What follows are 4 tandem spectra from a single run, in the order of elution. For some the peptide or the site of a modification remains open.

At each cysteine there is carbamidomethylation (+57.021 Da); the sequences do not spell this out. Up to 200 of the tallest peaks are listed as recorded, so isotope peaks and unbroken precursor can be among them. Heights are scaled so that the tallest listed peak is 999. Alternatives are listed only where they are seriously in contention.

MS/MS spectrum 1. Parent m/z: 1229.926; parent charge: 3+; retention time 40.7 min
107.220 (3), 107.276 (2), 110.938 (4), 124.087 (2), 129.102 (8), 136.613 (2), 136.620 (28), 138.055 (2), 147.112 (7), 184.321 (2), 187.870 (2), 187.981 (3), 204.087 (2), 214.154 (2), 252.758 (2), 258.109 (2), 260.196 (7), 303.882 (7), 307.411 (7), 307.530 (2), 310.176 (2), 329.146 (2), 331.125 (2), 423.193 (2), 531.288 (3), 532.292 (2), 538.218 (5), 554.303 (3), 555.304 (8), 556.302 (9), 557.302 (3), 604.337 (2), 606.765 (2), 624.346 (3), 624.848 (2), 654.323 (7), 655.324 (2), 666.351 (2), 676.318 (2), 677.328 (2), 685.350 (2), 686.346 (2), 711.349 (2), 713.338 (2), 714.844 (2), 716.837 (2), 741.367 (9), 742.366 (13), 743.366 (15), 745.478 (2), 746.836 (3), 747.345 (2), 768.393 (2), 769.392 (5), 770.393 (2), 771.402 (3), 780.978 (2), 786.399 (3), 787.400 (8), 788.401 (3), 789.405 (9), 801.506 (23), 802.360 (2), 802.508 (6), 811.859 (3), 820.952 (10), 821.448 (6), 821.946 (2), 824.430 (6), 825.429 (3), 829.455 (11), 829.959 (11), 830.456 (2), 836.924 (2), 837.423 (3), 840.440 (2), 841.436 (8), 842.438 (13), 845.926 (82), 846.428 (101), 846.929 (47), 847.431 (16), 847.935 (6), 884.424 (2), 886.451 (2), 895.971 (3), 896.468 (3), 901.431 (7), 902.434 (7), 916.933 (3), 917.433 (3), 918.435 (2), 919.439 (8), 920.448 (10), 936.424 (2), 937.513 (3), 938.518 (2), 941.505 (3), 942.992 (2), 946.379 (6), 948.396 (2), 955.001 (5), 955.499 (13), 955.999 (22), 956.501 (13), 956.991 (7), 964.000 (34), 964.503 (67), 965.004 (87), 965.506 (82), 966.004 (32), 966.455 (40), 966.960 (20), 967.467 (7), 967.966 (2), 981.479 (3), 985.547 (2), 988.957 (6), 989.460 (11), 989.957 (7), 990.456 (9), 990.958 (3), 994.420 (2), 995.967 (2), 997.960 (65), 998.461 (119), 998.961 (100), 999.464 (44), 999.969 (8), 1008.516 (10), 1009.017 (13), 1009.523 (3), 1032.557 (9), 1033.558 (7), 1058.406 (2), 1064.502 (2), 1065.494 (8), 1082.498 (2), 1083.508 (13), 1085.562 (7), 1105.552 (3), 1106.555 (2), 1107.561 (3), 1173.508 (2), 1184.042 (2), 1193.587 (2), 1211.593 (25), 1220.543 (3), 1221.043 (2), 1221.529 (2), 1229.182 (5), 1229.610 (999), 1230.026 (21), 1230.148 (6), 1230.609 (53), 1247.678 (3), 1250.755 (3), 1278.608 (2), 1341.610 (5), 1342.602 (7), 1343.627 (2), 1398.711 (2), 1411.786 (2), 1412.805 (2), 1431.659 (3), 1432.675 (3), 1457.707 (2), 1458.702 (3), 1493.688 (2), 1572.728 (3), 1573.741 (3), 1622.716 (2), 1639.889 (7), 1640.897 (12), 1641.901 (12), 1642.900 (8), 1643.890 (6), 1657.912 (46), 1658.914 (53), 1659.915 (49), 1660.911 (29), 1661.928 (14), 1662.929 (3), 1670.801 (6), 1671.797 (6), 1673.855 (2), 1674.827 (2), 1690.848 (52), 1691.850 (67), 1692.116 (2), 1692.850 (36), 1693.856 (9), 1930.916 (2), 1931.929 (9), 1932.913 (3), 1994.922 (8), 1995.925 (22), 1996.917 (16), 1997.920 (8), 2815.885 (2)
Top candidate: no peptide assigned

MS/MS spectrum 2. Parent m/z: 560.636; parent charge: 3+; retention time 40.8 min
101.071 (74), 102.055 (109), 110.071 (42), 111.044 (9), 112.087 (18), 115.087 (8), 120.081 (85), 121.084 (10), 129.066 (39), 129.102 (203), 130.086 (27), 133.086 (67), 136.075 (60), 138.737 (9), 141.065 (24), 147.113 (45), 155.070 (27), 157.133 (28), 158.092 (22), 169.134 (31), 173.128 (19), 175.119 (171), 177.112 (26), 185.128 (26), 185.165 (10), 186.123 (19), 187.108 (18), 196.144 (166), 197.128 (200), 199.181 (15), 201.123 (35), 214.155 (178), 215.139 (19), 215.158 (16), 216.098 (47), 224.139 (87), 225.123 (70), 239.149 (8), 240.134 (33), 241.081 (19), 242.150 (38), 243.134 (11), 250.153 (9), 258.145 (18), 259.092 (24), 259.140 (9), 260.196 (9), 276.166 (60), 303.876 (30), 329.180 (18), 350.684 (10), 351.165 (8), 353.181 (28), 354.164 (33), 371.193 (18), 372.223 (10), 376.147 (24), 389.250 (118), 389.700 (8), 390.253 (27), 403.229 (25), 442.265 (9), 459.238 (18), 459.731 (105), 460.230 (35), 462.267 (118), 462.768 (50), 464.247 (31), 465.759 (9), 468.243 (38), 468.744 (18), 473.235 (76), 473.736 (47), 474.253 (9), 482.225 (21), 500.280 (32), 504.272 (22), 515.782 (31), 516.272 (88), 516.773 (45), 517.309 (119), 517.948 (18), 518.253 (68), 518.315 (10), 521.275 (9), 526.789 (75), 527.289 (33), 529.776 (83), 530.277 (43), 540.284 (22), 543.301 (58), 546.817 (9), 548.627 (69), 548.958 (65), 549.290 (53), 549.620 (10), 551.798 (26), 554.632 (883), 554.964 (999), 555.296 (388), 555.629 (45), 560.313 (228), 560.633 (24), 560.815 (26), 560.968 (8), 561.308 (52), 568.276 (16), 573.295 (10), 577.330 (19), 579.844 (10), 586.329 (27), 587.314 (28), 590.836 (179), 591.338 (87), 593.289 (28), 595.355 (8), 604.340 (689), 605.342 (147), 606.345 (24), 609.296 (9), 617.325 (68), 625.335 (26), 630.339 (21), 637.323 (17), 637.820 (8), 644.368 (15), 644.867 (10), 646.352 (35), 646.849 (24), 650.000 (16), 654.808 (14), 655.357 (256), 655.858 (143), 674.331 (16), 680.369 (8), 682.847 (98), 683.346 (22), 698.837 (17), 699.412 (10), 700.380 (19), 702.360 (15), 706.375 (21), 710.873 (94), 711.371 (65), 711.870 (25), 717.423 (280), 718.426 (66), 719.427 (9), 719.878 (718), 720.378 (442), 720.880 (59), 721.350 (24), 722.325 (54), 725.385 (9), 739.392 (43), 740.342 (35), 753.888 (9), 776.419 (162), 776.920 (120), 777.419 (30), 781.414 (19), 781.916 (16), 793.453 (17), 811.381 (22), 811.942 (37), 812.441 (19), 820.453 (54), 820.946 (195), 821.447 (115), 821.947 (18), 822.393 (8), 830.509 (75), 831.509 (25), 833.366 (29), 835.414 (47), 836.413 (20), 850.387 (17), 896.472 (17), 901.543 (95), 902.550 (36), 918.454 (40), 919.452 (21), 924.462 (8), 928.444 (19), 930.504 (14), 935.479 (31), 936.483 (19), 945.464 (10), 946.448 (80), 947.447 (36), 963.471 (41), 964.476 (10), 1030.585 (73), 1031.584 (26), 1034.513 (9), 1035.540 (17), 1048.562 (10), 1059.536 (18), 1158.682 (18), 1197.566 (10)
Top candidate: QLEEKEALISQLTR with a sodium ion in place of a proton (+21.982 Da) (unlocalised)
ID confidence: probable, 90%
Source protein: Myosin-6 (MYH6, P13533)
Protein positions: 1292-1305
Fragment annotation:
mz,ion
175.119,y1 +R
276.166,y2 +T
389.250,y3 +L
517.309,y4 +Q
604.340,y5 +S
717.423,y6 +I
830.509,y7 +L
901.543,y8 +A
1030.585,y9 +E
1158.682,y10 +K
579.844,y10(2+)
655.357,y11(2+) +E[Cation:Na]
719.878,y12(2+) +E
776.419,y13(2+) +L
517.948,y13(3+)
242.150,b2 +QL
371.193,b3 +E
850.387,b7
963.471,b8 +L
158.092,y1-NH3
259.140,y2-NH3
372.223,y3-NH3
186.123,y3-H2O(2+)
500.280,y4-NH3
250.153,y4-H2O(2+)
586.329,y5-H2O
587.314,y5-NH3
699.412,y6-H2O
646.352,y11-H2O(2+)
710.873,y12-H2O(2+)
224.139,b2-H2O
225.123,b2-NH3
353.181,b3-H2O
354.164,b3-NH3
833.366,b7-NH3
945.464,b8-H2O
946.448,b8-NH3
473.235,b8-H2O(2+)
1059.536,b9-NH3
529.776,b9-H2O(2+)
573.295,b10-H2O(2+)
637.323,b11-H2O(2+)
101.071,a1
214.155,a2
822.393,a7
935.479,a8
554.632,parent-H2O(3+)
554.964,parent-NH3(3+)
560.633,parent(3+)
157.133,int AL-CO
173.128,int IS-CO
185.128,int AL
197.128,int LT-H2O
201.123,int IS
215.139,int LT
216.098,int SQ
240.134,int KE-H2O
243.134,int LE
258.145,int KE
329.180,int KEA
442.265,int KEAL
102.055,E immonium
112.087,R-NH3 immonium
215.158,a2 13C
390.253,y3 13C
473.736,b8-H2O(2+) 13C
518.315,y4 13C
530.277,b9-H2O(2+) 13C
555.296,parent-NH3(3+) 13C
555.629,parent-NH3(3+) 13C2
560.968,parent(3+) 13C
605.342,y5 13C
606.345,y5 13C2
637.820,b11-H2O(2+) 13C
646.849,y11-H2O(2+) 13C
655.858,y11(2+) 13C
711.371,y12-H2O(2+) 13C
711.870,y12-H2O(2+) 13C2
718.426,y6 13C
719.427,y6 13C2
720.378,y12(2+) 13C
720.880,y12(2+) 13C2
776.920,y13(2+) 13C
777.419,y13(2+) 13C2
831.509,y7 13C
902.550,y8 13C
936.483,a8 13C
947.447,b8-NH3 13C
964.476,b8 13C
1031.584,y9 13C

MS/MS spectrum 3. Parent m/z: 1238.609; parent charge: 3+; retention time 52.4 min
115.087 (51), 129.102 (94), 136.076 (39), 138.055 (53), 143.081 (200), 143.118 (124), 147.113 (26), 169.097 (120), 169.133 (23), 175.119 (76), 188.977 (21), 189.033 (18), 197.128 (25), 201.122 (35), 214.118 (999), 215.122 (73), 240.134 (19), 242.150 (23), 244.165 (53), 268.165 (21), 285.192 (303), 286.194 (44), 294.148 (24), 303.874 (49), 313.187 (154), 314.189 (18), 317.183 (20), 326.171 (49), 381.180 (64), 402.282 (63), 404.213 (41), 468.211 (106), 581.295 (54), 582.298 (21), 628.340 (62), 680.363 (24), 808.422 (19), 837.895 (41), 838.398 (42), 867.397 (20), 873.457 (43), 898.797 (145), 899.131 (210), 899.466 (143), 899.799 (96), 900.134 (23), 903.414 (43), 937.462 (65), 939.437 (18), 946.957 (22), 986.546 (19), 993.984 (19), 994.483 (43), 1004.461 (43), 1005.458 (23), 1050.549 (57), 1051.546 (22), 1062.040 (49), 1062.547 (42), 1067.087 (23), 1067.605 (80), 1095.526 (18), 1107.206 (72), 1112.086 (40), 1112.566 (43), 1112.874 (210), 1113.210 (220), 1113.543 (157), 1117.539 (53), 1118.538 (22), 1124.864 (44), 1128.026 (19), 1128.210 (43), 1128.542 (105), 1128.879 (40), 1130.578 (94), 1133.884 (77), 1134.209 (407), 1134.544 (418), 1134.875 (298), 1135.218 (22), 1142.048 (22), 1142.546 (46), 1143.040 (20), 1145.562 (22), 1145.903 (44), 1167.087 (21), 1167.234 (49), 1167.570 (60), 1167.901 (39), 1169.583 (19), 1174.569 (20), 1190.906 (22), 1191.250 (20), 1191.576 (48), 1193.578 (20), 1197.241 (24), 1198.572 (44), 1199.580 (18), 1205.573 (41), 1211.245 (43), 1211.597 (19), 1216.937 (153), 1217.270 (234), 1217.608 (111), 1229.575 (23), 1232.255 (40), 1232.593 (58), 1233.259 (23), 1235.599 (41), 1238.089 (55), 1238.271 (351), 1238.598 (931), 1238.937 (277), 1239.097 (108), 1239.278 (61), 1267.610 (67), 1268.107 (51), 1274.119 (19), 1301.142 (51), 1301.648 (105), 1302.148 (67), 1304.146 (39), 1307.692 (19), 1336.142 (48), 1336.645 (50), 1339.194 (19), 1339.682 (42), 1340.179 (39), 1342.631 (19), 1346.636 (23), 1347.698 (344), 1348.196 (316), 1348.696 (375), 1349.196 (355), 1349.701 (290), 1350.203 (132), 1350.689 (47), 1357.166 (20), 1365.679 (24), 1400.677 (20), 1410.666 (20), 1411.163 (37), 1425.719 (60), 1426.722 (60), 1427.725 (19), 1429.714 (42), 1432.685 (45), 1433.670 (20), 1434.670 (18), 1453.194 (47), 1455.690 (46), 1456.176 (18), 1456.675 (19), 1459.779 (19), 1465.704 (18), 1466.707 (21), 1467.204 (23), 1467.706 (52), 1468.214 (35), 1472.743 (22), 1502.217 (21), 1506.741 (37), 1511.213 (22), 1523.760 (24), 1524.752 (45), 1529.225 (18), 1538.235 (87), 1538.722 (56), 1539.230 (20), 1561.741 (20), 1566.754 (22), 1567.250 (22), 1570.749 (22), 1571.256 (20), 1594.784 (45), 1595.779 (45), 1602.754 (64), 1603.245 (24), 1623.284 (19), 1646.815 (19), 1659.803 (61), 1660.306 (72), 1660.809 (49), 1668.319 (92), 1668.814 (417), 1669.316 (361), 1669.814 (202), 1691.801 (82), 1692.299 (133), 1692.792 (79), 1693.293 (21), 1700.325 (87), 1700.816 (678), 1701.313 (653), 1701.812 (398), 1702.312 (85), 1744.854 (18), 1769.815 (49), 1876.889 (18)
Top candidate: AAAVPVEFQEHHLSEVQN[Deamidated]MASEEKLEQVLSSM[Oxidation]K via the M+1 peak
ID confidence: likely, 70%
Next best: AAAVPVEFQEHHLSEVQ[Deamidated]NMASEEKLEQVLSSM[Oxidation]K via the M+1 peak (unlikely, 20%)
Source protein: Isocitrate dehydrogenase [NAD] subunit beta, mitochondrial (IDH3B, O43837)
Protein positions: 73-105
Fragment annotation under the best match:
mz,ion
147.113,y1 +K
294.148,y2 +M[Oxidation]
381.180,y3 +S
468.211,y4 +S
581.295,y5 +L
680.363,y6 +V
808.422,y7 +Q
937.462,y8 +E
1050.549,y9 +L
1307.692,y11 +EK
1523.760,y13 +SE
1594.784,y14 +A
1142.546,y20(2+)
1267.610,y22(2+) +HL
1336.142,y23(2+) +H
1538.235,y26(2+) +FQE
1602.754,y27(2+) +E
1700.816,y29(2+) +PV
1167.234,y30(3+) +V
1190.906,y31(3+) +A
143.081,b2 +AA
214.118,b3 +A
313.187,b4 +V
1429.714,b13
1744.854,b16 +SEV
994.483,b18(2+) +QN[Deamidated]
1095.526,b20(2+) +MA
1453.194,b26(2+)
1566.754,b28(2+) +QV
1623.284,b29(2+) +L
129.102,y1-H2O
317.183,y3-CH4SO
404.213,y4-CH4SO
986.546,y9-CH4SO
1506.741,y13-NH3
1304.146,y23-CH4SO(2+)
1455.690,y25-H2O(2+)
1529.225,y26-H2O(2+)
1570.749,y27-CH4SO(2+)
1668.814,y29-CH4SO(2+)
1691.801,y29-H2O(2+)
115.087,a2
285.192,a4
1216.937,parent-CH4SO(3+)
1232.255,parent-H2O(3+)
1238.271,parent(3+)
242.150,int AAV
268.165,int AVP
326.171,int PVE
215.122,b3 13C
286.194,a4 13C
314.189,b4 13C
582.298,y5 13C
1051.546,y9 13C
1143.040,y20(2+) 13C
1167.570,y30(3+) 13C
1167.901,y30(3+) 13C2
1191.250,y31(3+) 13C
1191.576,y31(3+) 13C2
1217.270,parent-CH4SO(3+) 13C
1217.608,parent-CH4SO(3+) 13C2
1232.593,parent-H2O(3+) 13C
1238.598,parent(3+) 13C
1238.937,parent(3+) 13C2
1239.278,parent(3+) 13C3
1268.107,y22(2+) 13C
1336.645,y23(2+) 13C
1524.752,y13 13C
1567.250,b28(2+) 13C
1571.256,y27-CH4SO(2+) 13C
1595.779,y14 13C
1603.245,y27(2+) 13C
1669.316,y29-CH4SO(2+) 13C
1669.814,y29-CH4SO(2+) 13C2
1692.299,y29-H2O(2+) 13C
1692.792,y29-H2O(2+) 13C2
1693.293,y29-H2O(2+) 13C3
1701.313,y29(2+) 13C
1701.812,y29(2+) 13C2
1702.312,y29(2+) 13C3

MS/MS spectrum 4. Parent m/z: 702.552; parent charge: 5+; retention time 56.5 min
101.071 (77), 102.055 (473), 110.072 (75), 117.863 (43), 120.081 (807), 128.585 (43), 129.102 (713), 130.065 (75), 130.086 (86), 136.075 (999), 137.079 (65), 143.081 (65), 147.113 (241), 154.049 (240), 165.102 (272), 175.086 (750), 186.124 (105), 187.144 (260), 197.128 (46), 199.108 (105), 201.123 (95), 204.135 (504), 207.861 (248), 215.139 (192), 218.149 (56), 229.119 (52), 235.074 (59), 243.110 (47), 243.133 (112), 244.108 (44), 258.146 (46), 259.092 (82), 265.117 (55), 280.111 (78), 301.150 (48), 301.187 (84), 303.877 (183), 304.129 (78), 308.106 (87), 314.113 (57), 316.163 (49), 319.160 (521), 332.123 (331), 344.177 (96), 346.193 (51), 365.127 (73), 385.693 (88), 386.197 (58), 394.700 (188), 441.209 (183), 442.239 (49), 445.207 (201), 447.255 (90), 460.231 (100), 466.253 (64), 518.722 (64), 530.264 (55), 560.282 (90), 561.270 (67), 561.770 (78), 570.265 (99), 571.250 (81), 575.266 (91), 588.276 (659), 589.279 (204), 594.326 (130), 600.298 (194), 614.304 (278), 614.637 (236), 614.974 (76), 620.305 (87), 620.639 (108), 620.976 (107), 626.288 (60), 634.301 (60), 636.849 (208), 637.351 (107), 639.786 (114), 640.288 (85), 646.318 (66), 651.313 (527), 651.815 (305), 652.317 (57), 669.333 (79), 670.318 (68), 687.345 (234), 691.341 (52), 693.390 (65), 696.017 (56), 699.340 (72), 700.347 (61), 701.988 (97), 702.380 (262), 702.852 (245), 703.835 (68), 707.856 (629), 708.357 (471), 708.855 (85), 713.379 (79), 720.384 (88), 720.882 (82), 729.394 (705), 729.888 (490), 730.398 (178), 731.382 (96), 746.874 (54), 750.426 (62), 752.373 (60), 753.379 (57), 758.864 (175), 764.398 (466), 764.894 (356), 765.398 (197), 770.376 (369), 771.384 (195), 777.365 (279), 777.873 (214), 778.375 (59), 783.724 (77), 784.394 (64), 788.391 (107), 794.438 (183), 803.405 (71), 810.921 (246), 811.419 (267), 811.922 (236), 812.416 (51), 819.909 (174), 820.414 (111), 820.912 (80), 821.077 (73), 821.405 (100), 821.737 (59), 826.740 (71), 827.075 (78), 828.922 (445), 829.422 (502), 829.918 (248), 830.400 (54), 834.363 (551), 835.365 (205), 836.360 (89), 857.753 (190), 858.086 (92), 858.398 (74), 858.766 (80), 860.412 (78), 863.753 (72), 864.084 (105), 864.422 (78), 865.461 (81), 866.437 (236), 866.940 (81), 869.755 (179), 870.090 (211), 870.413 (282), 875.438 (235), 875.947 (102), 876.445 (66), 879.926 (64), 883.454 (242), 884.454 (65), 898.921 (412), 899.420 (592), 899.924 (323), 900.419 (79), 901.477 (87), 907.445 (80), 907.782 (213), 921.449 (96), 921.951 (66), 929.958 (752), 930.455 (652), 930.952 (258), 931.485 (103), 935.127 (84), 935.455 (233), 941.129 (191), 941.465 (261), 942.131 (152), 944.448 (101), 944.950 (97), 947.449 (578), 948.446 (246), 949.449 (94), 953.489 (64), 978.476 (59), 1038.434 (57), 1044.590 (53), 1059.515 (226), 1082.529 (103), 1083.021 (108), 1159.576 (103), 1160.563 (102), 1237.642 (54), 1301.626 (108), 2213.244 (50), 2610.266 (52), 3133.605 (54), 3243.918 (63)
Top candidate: TPAGNFVTLEEGKGDLEEYGQDLLHTVFKN[Deamidated]GK via the M+1 peak
ID confidence: probable, 90%
Source protein: Nicotinamide phosphoribosyltransferase (NAMPT, P43490)
Protein positions: 435-466
Fragment annotation:
mz,ion
147.113,y1 +K
204.135,y2 +G
319.160,y3 +N[Deamidated]
447.255,y4 +K
594.326,y5 +F
693.390,y6 +V
794.438,y7 +T
466.253,y8(2+) +H
1044.590,y9 +L
636.849,y11(2+) +DL
729.394,y13(2+) +GQ
810.921,y14(2+) +Y
875.438,y15(2+) +E
1082.529,y19(2+)
783.724,y21(3+) +GK
826.740,y22(3+) +E
869.755,y23(3+) +E
907.445,y24(3+) +L
941.129,y25(3+) +T
199.108,b2 +TP
441.209,b5 +AGN
588.276,b6 +F
687.345,b7 +V
788.391,b8 +T
901.477,b9 +L
758.864,b15(2+)
879.926,b17(2+) +LE
944.448,b18(2+) +E
129.102,y1-H2O
130.086,y1-NH3
186.124,y2-H2O
301.150,y3-H2O
720.384,y13-H2O(2+)
866.437,y15-H2O(2+)
570.265,b6-H2O
571.250,b6-NH3
669.333,b7-H2O
670.318,b7-NH3
770.376,b8-H2O
560.282,a6
243.110,int AGN
101.071,Q immonium
102.055,E immonium
110.072,H immonium
120.081,F immonium
136.075,Y immonium
137.079,Y immonium 13C
589.279,b6 13C
637.351,y11(2+) 13C
720.882,y13-H2O(2+) 13C
771.384,b8-H2O 13C
811.419,y14(2+) 13C
811.922,y14(2+) 13C2
812.416,y14(2+) 13C3
827.075,y22(3+) 13C
866.940,y15-H2O(2+) 13C
870.090,y23(3+) 13C
875.947,y15(2+) 13C
876.445,y15(2+) 13C2
907.782,y24(3+) 13C
941.465,y25(3+) 13C
944.950,b18(2+) 13C
1083.021,y19(2+) 13C

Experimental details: Derived from Homo sapiens. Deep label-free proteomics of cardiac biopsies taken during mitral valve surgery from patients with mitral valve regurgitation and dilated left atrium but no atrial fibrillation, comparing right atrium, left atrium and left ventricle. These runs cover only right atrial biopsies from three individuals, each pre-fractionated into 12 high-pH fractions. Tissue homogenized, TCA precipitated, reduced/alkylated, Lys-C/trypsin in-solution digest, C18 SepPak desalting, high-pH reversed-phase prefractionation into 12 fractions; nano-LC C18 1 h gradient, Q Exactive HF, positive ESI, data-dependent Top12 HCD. Conditions of this sample: material: right atrium biopsy; clinical group: mitral valve regurgitation; fraction: 1. Proteins were digested with trypsin. Fragmentation: HCD.